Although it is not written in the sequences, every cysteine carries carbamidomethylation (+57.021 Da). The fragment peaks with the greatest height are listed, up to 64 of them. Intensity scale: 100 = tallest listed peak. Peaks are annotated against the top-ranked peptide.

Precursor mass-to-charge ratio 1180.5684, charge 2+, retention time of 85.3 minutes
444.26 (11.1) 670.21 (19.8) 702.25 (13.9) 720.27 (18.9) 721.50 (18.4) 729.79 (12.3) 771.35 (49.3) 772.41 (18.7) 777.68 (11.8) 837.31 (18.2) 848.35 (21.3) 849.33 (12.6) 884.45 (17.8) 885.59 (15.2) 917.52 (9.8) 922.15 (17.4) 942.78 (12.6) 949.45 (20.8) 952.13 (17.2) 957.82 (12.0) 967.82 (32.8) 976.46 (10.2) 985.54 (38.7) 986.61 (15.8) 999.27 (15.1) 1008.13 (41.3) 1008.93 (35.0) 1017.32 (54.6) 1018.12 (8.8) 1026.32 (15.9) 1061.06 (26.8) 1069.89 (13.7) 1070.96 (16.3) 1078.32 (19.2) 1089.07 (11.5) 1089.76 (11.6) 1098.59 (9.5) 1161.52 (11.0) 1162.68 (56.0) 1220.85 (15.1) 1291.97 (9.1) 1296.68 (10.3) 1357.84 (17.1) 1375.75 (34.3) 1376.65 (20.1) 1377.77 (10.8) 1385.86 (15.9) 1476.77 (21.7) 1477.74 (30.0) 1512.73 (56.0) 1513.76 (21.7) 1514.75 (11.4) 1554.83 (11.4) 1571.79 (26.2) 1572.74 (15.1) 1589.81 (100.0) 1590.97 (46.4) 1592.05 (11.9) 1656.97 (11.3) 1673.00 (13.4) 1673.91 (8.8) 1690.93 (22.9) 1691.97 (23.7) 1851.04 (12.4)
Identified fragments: y6+ = 670.21, y7+ = 771.35, y8+ = 884.45, y9+ = 985.54, y10+ = 1098.59, y14+ = 1512.73, y19++ = 1008.13, b7+ = 720.27, b8+ = 848.35, b11+ = 1161.52, b13+ = 1375.75, b14+ = 1476.77, b15+ = 1589.81, b16+ = 1690.93, b17+ = 1851.04, y12-H2O+ = 1296.68, b7-H2O+ = 702.25, b15-H2O+ = 1571.79, a9+ = 917.52, y7+ M+1 = 772.41, b8+ M+1 = 849.33, y9+ M+1 = 986.61, b13+ M+1 = 1376.65, y14+ M+1 = 1513.76, b15+ M+1 = 1590.97, b16+ M+1 = 1691.97
Call: ESEGGLFKPTDTLTLTCTVSGF
P(correct): 99%
Lower-ranked matches: n/a
Modified residues: only the fixed ones
Chemical formula: C103H162N24O37S
Calculated monoisotopic mass: 2359.1253 Da
Precursor mass error: -1.3 ppm
Share of listed intensity explained: 51%
Backbone bonds with an ion: 10 of 21
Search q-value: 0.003
Neutral mass: 2359.122 Da
Specificity: one end was not made by the enzyme

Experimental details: The sample was obtained from Mus musculus. The study examines how the kinesin Kif21b controls radial migration of cortical projection neurons, including a role on the actin cytoskeleton. Kif21b was immunoprecipitated from embryonic day 18 mouse cortex, alongside control IgG, to identify interacting proteins by LC-MS/MS. Runs fall into two acquisition batches. Recorded for this sample: material: brain cortex; time: embryonic day 18. Proteins were subjected to digestion with trypsin. Setup: Orbitrap Exploris 480, CID. Fragment masses are of low resolution, good to about 0.5 m/z.